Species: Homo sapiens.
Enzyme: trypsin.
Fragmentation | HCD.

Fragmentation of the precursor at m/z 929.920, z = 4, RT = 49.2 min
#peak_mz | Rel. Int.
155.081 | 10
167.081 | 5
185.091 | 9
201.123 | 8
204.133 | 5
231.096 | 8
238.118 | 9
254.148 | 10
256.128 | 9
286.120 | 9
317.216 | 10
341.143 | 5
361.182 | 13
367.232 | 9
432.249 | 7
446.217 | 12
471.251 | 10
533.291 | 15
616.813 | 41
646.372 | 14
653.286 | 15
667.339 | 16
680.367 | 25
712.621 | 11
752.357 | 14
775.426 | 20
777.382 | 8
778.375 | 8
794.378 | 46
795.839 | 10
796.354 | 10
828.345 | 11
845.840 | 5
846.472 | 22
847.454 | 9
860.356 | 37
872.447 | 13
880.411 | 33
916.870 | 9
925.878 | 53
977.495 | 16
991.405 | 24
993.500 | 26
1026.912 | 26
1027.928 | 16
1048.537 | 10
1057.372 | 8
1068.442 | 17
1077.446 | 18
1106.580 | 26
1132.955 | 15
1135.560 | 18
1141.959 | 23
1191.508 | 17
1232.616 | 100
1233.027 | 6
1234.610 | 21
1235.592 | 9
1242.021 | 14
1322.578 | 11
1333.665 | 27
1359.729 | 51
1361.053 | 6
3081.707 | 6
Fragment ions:
  204.133 y2
  238.118 internal-SAP-H2O
  256.128 internal-SAP
  317.216 y3
  341.143 internal-PADG
  432.249 y4
  533.291 y5
  616.813 y12^2
  646.372 y6
  667.339 y13^2
  775.426 y7
  796.354 b8
  846.472 y8
  977.495 y9
  1048.537 y10
  1135.560 y11
  1232.616 y12
  1333.665 y13
Best candidate: [Acetyl]-KGADHSSAPPADGDDEEMMATEVTPSAMAELTDLGK [90%]
PTMs: acetylation on the N-terminus
Formula: C152H242N40O62S3
Matched intensity: 32%
Cleavages seen: 13 of 35
Protein match: Exportin-5 (XPO5, Q9HAV4)
Position in protein: 981-1016
Order not shown by the fragments: K1-A8, P9-V23, G35-K36